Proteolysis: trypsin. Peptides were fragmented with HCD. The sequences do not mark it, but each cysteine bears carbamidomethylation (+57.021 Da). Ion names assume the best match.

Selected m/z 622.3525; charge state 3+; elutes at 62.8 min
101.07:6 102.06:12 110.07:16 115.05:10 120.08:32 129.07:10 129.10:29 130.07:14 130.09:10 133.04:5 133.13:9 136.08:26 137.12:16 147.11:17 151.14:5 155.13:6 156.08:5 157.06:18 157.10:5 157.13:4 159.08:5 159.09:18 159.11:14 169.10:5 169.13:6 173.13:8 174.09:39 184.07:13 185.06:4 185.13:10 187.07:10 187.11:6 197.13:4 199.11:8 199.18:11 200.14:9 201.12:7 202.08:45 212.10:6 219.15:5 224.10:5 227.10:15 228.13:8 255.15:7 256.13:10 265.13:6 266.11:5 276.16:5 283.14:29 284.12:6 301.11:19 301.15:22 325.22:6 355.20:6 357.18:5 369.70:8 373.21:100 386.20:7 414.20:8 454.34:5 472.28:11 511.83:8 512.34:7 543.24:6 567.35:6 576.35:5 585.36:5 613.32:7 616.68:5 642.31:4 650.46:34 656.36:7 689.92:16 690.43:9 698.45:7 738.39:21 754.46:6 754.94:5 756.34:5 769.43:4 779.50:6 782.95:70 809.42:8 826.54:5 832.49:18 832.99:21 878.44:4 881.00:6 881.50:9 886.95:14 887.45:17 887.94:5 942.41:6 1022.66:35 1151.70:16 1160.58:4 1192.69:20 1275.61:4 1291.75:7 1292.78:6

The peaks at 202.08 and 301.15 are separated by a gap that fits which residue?
It works out to 99.07, which fits valine (V) (residue mass 99.07).

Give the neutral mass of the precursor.
With 1.00728 as the proton mass, (m/z − 1.00728) × 3 = 1864.036 Da.

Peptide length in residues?
Number of residues: 17.

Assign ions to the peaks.
147.11 is y1, 276.16 is y2, 373.21 is y3, 187.11 is y3++, 472.28 is y4, 585.36 is y5, 698.45 is y6, 826.54 is y7, 1022.66 is y9, 511.83 is y9++, 1151.70 is y10, 576.35 is y10++, 689.92 is y12++, 782.95 is y14++, 832.49 is y15++, 202.08 is b2, 301.15 is b3, 129.10 is y1-H2O, 130.09 is y1-NH3, 355.20 is y3-H2O, 567.35 is y5-H2O, 184.07 is b2-H2O, 185.06 is b2-NH3, 283.14 is b3-H2O, 174.09 is a2, 616.68 is p-NH3+++, 157.10 is VG internal, 159.08 is GE-CO internal, 169.13 is PV-CO internal, 187.07 is GE internal, 197.13 is PV internal, 199.11 is EP-CO internal, 200.14 is NI-CO internal, 227.10 is EP internal, 228.13 is NI internal, 301.11 is GEN internal, 325.22 is PVK internal, 357.18 is ENI internal, 414.20 is GENI internal, 454.34 is VKIL internal, 650.46 is PVKILV internal, 102.06 is Imm-E, 832.99 is y15++ 13C

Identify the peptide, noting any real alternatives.
1. NSVGENIEPVKILVPEK (prob. 99%)

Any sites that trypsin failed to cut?
1 altogether: after K11.

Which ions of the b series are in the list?
b2 and b3.